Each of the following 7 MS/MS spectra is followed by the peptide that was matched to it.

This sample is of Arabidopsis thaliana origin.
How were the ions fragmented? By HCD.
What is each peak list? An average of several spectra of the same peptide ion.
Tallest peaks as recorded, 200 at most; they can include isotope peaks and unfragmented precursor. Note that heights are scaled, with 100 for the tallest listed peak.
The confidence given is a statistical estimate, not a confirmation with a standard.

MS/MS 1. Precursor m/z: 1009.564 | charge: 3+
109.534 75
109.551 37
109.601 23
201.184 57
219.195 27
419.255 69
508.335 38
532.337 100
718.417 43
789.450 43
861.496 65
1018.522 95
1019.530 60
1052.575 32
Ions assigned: 532.337 b2 | 1018.522 b6 | 419.255 b1 | 1019.530 b6 isotope | 789.450 b4 | 718.417 b3 | 508.335 y2
Possible sequences: {"(itraq8)-NIWANDFAASLSTLQALEGIVGK(itraq8)": "good"}
Calculated monoisotopic mass: 3025.6698 Da

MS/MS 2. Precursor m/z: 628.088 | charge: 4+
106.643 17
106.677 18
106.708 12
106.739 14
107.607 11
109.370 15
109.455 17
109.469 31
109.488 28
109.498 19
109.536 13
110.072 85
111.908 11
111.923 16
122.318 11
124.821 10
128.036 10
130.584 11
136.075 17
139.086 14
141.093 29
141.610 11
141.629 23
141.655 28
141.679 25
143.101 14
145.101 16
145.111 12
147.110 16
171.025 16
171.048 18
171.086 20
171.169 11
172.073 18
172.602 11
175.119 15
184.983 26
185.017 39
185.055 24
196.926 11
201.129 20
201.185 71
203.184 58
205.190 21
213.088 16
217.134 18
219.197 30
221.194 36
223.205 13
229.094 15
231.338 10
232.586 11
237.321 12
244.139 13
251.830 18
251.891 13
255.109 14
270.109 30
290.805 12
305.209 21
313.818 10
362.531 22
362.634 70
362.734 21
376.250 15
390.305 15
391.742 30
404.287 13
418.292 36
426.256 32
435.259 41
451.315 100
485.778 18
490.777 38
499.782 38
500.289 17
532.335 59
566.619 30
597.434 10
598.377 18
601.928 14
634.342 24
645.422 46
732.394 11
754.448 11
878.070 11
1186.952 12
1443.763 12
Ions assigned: 451.315 y1 | 110.072 imm H | 532.335 b2 | 645.422 b3 | 435.259 b5++ | 499.782 b6++ | 490.777 b6-H2O++ | 418.292 b1 | 426.256 b5-H2O++ | 391.742 b4++ | 270.109 int PDG | 634.342 b9++ | 305.209 tag ion | 598.377 y2 | 500.289 b6++ isotope | 229.094 int GNG | 390.305 a1
Possible sequences: {"(itraq8)-LNLHSEPDGPFTGNGAFK(itraq8)": "firm"}
Calculated monoisotopic mass: 2508.3222 Da

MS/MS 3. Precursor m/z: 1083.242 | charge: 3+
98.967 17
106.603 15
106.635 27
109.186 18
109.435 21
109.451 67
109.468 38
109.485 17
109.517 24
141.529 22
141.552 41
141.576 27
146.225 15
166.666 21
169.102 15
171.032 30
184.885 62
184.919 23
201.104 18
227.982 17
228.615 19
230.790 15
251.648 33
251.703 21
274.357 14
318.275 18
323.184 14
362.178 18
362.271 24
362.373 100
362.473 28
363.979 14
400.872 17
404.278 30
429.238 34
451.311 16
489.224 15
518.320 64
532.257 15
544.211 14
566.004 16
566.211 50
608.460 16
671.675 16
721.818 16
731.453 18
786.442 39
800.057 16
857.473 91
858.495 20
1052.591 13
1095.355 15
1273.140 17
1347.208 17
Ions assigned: 857.473 b6 | 518.320 b2 | 786.442 b5 | 404.278 b1 | 451.311 y1 | 1052.591 y6
Possible sequences: {"(itraq8)-VNPGNAPLVVGQLLDDEC(cam)PEDFIK(itraq8)": "good"}
Calculated monoisotopic mass: 3246.7056 Da

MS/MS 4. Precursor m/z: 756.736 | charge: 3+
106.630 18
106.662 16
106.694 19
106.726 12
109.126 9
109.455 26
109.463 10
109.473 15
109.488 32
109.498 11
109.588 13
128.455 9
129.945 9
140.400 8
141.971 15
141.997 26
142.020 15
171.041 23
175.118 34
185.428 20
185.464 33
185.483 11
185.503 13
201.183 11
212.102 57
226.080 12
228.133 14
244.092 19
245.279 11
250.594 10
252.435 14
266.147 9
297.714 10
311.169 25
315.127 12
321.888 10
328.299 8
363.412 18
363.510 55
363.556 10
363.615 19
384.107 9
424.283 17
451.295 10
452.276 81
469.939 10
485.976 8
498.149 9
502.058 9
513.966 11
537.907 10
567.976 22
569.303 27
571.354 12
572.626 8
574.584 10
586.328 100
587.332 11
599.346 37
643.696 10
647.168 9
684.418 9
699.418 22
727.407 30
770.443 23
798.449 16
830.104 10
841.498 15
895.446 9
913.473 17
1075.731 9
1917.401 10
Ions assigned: 586.328 y5 | 452.276 b1 | 599.346 b2 | 175.118 y1 | 727.407 b3 | 569.303 y5-NH3 | 311.169 int PNV | 770.443 y7 | 699.418 y6 | 244.092 int ADG | 424.283 a1 | 913.473 b5 | 798.449 b4 | 841.498 y8 | 571.354 a2 | 315.127 int QAD | 587.332 y5 isotope | 895.446 b5-H2O
Possible sequences: {"(itraq8)-FFQADGTLNEAAIPNVTR": "firm"}
Calculated monoisotopic mass: 2267.1853 Da

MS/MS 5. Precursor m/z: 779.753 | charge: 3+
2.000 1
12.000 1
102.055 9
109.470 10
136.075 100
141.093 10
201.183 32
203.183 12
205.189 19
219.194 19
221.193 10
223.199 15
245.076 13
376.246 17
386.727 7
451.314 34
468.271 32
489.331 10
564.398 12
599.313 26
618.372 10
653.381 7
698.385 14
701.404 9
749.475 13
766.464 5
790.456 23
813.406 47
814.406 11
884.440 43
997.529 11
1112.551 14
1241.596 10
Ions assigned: 136.075 imm Y | 451.314 y1 | 790.456 b5 | 376.246 b1 | 489.331 b2 | 618.372 b3 | 701.404 b4-H2O | 102.055 imm E | 653.381 y3 | 766.464 y4
Possible sequences: {"(itraq8)-ALETAFAQ(deam)YGDVIDSK(itraq8)": "good"}
Calculated monoisotopic mass: 2336.2361 Da

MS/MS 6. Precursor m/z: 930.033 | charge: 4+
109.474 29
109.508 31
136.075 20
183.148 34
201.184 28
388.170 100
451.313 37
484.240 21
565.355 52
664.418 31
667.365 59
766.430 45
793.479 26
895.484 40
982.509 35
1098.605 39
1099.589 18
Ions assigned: 667.365 b4 | 565.355 y2 | 766.430 b5 | 895.484 b6 | 451.313 y1 | 982.509 b7 | 664.418 y3 | 793.479 y4 | 484.240 int PISGE | 1099.589 b16-NH3++
Possible sequences: {"(itraq8)-SFGAVESVK(itraq8)ATSEILSPISGEIIEVNK(itraq8)": "good"}
Calculated monoisotopic mass: 3716.1016 Da

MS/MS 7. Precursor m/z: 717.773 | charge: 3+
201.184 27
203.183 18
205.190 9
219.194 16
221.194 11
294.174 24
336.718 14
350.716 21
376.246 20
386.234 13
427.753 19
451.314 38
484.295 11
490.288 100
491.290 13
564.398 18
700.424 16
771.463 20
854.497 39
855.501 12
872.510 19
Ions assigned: 490.288 b2 | 854.497 b6-H2O | 451.314 y1 | 771.463 b5 | 376.246 b1 | 872.510 b6 | 564.398 y2 | 700.424 b4 | 491.290 b2 isotope | 855.501 b6-H2O isotope
Possible sequences: {"(itraq8)-ANPLATILSAAM(ox)LLK(itraq8)": "firm"}
Calculated monoisotopic mass: 2150.2958 Da